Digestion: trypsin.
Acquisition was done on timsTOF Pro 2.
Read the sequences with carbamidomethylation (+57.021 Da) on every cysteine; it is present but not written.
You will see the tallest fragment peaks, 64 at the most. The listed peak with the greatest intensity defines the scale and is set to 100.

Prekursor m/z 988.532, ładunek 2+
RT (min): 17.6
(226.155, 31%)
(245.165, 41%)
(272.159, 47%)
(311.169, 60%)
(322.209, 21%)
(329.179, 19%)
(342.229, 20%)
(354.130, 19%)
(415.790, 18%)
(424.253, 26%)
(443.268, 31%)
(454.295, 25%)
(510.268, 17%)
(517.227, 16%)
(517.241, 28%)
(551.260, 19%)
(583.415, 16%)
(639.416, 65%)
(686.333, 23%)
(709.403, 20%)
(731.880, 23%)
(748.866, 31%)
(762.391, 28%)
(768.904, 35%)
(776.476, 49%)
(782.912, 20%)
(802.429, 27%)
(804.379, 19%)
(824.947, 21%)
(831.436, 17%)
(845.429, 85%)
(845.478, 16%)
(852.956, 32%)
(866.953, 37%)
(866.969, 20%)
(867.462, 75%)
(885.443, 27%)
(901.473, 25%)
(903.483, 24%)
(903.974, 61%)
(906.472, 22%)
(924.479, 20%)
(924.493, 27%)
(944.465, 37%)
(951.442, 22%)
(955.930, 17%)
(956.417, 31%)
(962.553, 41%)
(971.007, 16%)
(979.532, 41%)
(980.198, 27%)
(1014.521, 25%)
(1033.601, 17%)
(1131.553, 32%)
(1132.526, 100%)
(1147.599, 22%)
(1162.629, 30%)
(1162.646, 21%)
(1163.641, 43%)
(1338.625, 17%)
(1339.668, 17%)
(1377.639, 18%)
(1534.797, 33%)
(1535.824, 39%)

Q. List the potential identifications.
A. GITGIEDKEAWHGKPLPK (99%)

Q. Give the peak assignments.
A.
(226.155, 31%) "y2-H2O"
(245.165, 41%) "unknown"
(272.159, 47%) "b3"
(311.169, 60%) "b4-H2O"
(322.209, 21%) "unknown"
(329.179, 19%) "b4"
(342.229, 20%) "unknown"
(354.130, 19%) "unknown"
(415.790, 18%) "unknown"
(424.253, 26%) "b5-H2O"
(443.268, 31%) "unknown"
(454.295, 25%) "y4"
(510.268, 17%) "unknown"
(517.227, 16%) "unknown"
(517.241, 28%) "unknown"
(551.260, 19%) "unknown"
(583.415, 16%) "unknown"
(639.416, 65%) "y6"
(686.333, 23%) "b7"
(709.403, 20%) "unknown"
(731.880, 23%) "unknown"
(748.866, 31%) "unknown"
(762.391, 28%) "unknown"
(768.904, 35%) "unknown"
(776.476, 49%) "y7"
(782.912, 20%) "unknown"
(802.429, 27%) "unknown"
(804.379, 19%) "unknown"
(824.947, 21%) "unknown"
(831.436, 17%) "unknown"
(845.429, 85%) "unknown"
(845.478, 16%) "unknown"
(852.956, 32%) "y15++"
(866.953, 37%) "b16++"
(866.969, 20%) "unknown"
(867.462, 75%) "b16++ iso1"
(885.443, 27%) "unknown"
(901.473, 25%) "unknown"
(903.483, 24%) "y16++"
(903.974, 61%) "unknown"
(906.472, 22%) "b17-H2O++"
(924.479, 20%) "unknown"
(924.493, 27%) "unknown"
(944.465, 37%) "unknown"
(951.442, 22%) "unknown"
(955.930, 17%) "unknown"
(956.417, 31%) "unknown"
(962.553, 41%) "y8"
(971.007, 16%) "unknown"
(979.532, 41%) "p-H2O++"
(980.198, 27%) "unknown"
(1014.521, 25%) "unknown"
(1033.601, 17%) "y9"
(1131.553, 32%) "unknown"
(1132.526, 100%) "unknown"
(1147.599, 22%) "unknown"
(1162.629, 30%) "y10"
(1162.646, 21%) "unknown"
(1163.641, 43%) "unknown"
(1338.625, 17%) "unknown"
(1339.668, 17%) "unknown"
(1377.639, 18%) "b13-NH3"
(1534.797, 33%) "y13"
(1535.824, 39%) "unknown"

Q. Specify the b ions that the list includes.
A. b3, b4, b7 and b16.

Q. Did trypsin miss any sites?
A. 1 left uncut: after K8.

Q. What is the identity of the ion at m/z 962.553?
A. The signal at m/z 962.553 is annotated y8: the last 8 residues (WHGKPLPK), charge 1+.